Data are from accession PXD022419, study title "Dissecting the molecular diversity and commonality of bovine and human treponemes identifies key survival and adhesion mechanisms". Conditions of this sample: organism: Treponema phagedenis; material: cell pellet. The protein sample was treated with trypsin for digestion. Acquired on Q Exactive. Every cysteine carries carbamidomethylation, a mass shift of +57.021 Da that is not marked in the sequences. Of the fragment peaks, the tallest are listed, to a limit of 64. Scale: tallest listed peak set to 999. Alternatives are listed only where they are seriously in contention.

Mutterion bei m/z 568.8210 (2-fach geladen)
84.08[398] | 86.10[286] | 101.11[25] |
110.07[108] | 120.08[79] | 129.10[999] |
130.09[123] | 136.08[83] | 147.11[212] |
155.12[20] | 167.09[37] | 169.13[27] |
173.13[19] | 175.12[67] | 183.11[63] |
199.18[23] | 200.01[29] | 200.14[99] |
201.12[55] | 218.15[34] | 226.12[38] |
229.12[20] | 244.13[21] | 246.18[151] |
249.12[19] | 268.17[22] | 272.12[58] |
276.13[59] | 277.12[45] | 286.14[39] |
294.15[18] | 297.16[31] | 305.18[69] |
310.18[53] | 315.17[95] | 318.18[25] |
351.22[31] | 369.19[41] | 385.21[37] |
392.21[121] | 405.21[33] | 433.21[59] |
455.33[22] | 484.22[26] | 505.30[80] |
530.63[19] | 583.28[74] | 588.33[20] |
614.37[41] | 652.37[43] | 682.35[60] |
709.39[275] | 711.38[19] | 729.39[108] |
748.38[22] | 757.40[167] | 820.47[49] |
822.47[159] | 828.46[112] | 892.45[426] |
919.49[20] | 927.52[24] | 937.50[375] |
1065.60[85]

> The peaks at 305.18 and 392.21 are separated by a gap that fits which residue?
Gap of 87.03 observed, consistent with residue mass 87.03 for serine (S).

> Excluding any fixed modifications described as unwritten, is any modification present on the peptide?
None.

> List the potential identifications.
AKDLGFLSSAK
Match probability: 0.99
Not ruled out: none in contention

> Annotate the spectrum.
{"84.08": "imm. K-NH3", "86.10": "imm. L/I", "101.11": "imm. K", "120.08": "imm. F", "129.10": "y1-H2O", "130.09": "y1-NH3", "147.11": "y1", "183.11": "b2-NH3", "200.14": "b2", "201.12": "y2-NH3", "218.15": "y2", "286.14": "DLG internal", "297.16": "b3-H2O", "305.18": "y3", "315.17": "b3", "318.18": "LGF internal", "392.21": "y4", "405.21": "GFLS internal", "433.21": "DLGF internal", "505.30": "y5", "652.37": "y6", "709.39": "y7", "822.47": "y8", "919.49": "b9", "937.50": "y9", "1065.60": "y10"}

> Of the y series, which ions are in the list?
y1, y2, y3, y4, y5, y6, y7, y8, y9 and y10.

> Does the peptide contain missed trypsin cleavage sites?
1, namely after K2.